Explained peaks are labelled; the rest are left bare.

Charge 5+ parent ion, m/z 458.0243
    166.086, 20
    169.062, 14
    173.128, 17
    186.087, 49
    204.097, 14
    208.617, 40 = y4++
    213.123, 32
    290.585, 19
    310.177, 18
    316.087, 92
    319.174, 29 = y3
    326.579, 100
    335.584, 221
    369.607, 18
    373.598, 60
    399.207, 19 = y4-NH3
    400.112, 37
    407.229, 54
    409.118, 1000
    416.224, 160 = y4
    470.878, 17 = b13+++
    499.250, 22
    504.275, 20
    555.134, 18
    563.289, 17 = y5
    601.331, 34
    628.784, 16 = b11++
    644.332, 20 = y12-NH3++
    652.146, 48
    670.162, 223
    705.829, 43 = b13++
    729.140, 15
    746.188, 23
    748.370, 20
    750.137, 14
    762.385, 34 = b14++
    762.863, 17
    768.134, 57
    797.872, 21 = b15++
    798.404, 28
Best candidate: FTNTKESSSHHPGIAEFPSRG, 90%
Monoisotopic mass: 2285.0825 Da; Precursor error: +1.1 ppm; Intensity explained: 15%; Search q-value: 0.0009; Species: Homo sapiens; Stretches of unproven order: F1-H11, P12-G13, S19-G21

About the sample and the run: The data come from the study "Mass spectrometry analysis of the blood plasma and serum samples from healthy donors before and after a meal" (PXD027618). organism=Homo sapiens. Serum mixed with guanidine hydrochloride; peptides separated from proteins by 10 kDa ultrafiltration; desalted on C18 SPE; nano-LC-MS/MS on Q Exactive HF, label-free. Conditions of this sample: material: blood serum; clinical group: healthy; extract: endogenous peptides (below 10 kDa ultrafiltrate, C18 desalted). Digestion protocol: none (no protease). Tandem mass spectra were obtained on Q Exactive HF.